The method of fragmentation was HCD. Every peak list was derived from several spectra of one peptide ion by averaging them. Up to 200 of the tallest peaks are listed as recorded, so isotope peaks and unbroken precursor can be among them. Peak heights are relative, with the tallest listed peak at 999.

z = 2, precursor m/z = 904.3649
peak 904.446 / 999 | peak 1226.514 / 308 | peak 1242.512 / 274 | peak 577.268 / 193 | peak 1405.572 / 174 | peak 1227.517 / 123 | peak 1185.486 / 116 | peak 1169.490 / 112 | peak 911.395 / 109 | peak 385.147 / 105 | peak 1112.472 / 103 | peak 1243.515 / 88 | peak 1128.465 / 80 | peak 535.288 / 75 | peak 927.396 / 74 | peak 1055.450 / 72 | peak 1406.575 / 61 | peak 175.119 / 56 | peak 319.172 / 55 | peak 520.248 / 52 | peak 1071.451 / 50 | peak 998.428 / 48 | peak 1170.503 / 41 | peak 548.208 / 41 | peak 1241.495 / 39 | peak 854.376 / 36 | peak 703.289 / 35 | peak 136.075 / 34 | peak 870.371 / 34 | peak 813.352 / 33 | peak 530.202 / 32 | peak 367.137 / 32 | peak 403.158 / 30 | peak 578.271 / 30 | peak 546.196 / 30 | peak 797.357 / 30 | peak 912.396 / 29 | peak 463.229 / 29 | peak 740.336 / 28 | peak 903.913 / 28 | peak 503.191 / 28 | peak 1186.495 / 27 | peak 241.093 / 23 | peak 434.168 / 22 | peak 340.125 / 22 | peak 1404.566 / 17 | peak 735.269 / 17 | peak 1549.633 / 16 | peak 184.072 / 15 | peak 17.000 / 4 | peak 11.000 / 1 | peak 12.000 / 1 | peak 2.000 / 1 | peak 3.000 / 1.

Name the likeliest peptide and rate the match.
GGSGGSYGG(+15.99)GGSGGGYGGGSGSR
Assignment confidence: very high, 99%

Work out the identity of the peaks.
imm(Y) 136.075
y1 175.119
b3-H2O 184.072
b4-H2O 241.093
y3 319.172
b6-H2O 385.147
b6 403.158
y5 463.229
y6 520.248
b7-H2O 548.208
y7 577.268
y7 M+1 578.271
y17++ 703.289
b10-H2O 735.269
y8 740.336
y9 797.357
y10 854.376
y11 911.395
y11 M+1 912.396
y12 998.428
y13 1055.450
y14 1112.472
y15 1185.486
y15 M+1 1186.495
y16 1242.512
y16 M+1 1243.515
y17 1405.572
y17 M+1 1406.575
y19 1549.633

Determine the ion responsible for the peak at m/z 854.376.
mz=854.376; ion=y10; description=the last 10 residues (GGYGGGSGSR), charge 1+

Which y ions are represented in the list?
y1, y3, y5, y6, y7, y8, y9, y10, y11, y12, y13, y14, y15, y16, y17 and y19.